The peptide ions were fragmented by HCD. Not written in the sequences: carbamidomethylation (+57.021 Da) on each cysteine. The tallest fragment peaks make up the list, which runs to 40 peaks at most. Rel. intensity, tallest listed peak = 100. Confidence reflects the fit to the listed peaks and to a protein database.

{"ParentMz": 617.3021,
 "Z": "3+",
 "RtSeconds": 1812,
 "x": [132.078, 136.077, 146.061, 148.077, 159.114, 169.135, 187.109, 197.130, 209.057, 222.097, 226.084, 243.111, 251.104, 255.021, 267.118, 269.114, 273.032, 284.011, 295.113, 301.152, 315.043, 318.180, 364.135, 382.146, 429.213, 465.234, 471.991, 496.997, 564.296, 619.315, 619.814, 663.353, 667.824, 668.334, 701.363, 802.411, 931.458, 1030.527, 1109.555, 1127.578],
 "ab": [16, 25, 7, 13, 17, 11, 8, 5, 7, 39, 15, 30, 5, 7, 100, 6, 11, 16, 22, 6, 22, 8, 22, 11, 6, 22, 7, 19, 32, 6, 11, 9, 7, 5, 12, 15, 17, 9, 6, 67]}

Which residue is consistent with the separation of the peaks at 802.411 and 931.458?
Peak-to-peak difference 129.047; matches glutamate (E), residue mass 129.043.

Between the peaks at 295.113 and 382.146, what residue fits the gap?
The gap comes to 87.033. The residue that fits is serine (S), residue mass 87.032.

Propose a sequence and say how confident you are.
MYSVNQPVETHVSGSSK (prob. 0.99)

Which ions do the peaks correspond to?
465.23  y5
701.36  y7
802.41  y8
931.46  y9
1030.53  y10
1127.58  y11
295.11  b2
382.15  b3
619.32  y12-H2O++
619.81  y12-NH3++
364.14  b3-H2O
267.12  a2
159.11  int. SV-CO
169.14  int. PV-CO
187.11  int. SV
197.13  int. PV
243.11  int. NQ
251.10  int. YS
301.15  int. SVN
429.21  int. SVNQ
663.35  int. PVETHV
136.08  imm Y

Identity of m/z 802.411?
Assignment for m/z 802.411: y8, i.e. the last 8 residues (THVSGSSK), charge 1+.

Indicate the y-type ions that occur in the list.
y5, y7, y8, y9, y10 and y11.